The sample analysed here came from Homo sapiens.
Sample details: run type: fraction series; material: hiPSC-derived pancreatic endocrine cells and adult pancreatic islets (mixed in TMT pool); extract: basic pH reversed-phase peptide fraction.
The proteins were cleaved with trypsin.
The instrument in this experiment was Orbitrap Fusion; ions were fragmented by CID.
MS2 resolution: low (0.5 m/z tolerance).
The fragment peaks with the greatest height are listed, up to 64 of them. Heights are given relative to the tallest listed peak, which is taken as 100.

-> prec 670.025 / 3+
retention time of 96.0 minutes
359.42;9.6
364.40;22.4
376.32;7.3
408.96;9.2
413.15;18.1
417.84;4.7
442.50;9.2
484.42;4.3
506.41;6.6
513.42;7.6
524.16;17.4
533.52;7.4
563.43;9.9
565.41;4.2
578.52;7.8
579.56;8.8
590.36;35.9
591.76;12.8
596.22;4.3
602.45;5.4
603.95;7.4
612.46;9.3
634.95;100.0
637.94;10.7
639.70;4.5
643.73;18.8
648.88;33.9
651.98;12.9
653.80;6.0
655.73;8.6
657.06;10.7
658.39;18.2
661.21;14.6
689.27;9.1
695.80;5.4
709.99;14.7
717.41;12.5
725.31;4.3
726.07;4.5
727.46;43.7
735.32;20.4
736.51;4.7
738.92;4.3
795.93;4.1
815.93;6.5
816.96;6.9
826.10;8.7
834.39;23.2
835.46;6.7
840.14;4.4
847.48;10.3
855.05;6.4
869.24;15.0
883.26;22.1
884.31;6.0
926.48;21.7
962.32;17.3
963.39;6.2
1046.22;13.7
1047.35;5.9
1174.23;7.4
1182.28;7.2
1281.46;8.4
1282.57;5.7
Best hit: [TMT6plex]-YLQTVQYGVHGNFPR
Posterior probability: 99%
Explained intensity: 40% | Backbone bonds with an ion: 9 of 14 | Protein: Helicase-like transcription factor (HLTF, Q14527) | Protein positions: 13-27 | Stretches of unproven order: Y1-L2, Q3-T4, G11-F13, P14-R15
Fragment assignments:
359.42;9.6 "unknown"
364.40;22.4 "y6++"
376.32;7.3 "unknown"
408.96;9.2 "unknown"
413.15;18.1 "unknown"
417.84;4.7 "unknown"
442.50;9.2 "y8++"
484.42;4.3 "unknown"
506.41;6.6 "b2"
513.42;7.6 "unknown"
524.16;17.4 "y9++"
533.52;7.4 "unknown"
563.43;9.9 "b7++"
565.41;4.2 "unknown"
578.52;7.8 "unknown"
579.56;8.8 "unknown"
590.36;35.9 "y5"
591.76;12.8 "b8++"
596.22;4.3 "unknown"
602.45;5.4 "unknown"
603.95;7.4 "unknown"
612.46;9.3 "unknown"
634.95;100.0 "unknown"
637.94;10.7 "unknown"
639.70;4.5 "unknown"
643.73;18.8 "unknown"
648.88;33.9 "unknown"
651.98;12.9 "unknown"
653.80;6.0 "unknown"
655.73;8.6 "unknown"
657.06;10.7 "unknown"
658.39;18.2 "unknown"
661.21;14.6 "unknown"
689.27;9.1 "unknown"
695.80;5.4 "unknown"
709.99;14.7 "b10++"
717.41;12.5 "b4-H2O"
725.31;4.3 "unknown"
726.07;4.5 "unknown"
727.46;43.7 "y6"
735.32;20.4 "b4"
736.51;4.7 "b4 iso1"
738.92;4.3 "unknown"
795.93;4.1 "unknown"
815.93;6.5 "unknown"
816.96;6.9 "unknown"
826.10;8.7 "unknown"
834.39;23.2 "b5"
835.46;6.7 "b5 iso1"
840.14;4.4 "unknown"
847.48;10.3 "unknown"
855.05;6.4 "unknown"
869.24;15.0 "b13++"
883.26;22.1 "y8"
884.31;6.0 "y8 iso1"
926.48;21.7 "unknown"
962.32;17.3 "b6"
963.39;6.2 "b6 iso1"
1046.22;13.7 "unknown"
1047.35;5.9 "unknown"
1174.23;7.4 "unknown"
1182.28;7.2 "unknown"
1281.46;8.4 "b9"
1282.57;5.7 "b9 iso1"